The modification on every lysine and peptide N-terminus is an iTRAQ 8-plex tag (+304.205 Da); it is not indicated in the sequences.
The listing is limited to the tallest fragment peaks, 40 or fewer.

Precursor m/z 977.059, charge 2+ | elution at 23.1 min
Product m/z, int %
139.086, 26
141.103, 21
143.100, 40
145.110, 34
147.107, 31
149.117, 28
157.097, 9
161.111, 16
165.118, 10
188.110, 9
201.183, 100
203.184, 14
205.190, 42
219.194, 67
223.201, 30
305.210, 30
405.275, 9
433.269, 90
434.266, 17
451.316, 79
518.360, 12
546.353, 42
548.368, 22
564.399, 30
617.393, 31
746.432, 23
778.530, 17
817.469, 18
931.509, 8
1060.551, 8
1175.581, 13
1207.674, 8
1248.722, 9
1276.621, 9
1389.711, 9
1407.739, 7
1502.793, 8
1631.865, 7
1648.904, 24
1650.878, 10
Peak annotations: 305.210 [intact tag] | 405.275 [a1] | 433.269 [b1] | 451.316 [y1] | 518.360 [a2] | 546.353 [b2] | 564.399 [y2] | 617.393 [b3] | 746.432 [b4] | 778.530 [y4] | 817.469 [b5] | 931.509 [b6] | 1060.551 [b7] | 1175.581 [b8] | 1207.674 [y8] | 1276.621 [b9] | 1389.711 [b10] | 1502.793 [b11]
Top candidate: QLAEANEDTILK
Reliability: 99%
Formula: C71[13C]14H145N21[15N]2O28
Bonds covered: 11 of 11
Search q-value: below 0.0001
Source protein: ATP synthase F(0) complex subunit e, mitochondrial (A0A3Q1FFM8)
Location: 60-71
Protein's organism: Acanthochromis polyacanthus
Order not shown by the fragments: none

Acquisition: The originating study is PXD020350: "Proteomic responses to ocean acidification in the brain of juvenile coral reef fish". Source organism: Acanthochromis polyacanthus. Experimental condition: material: whole brain; time: juvenile, 5 weeks old; extract: protein, tryptic peptides, SCX fractionated; mixed channels: control and elevated CO2 (short-term, long-term, inter-generational) for sensitive and tolerant parental phenotypes. Digestion protease: trypsin. The mass spectrometer was Q Exactive HF.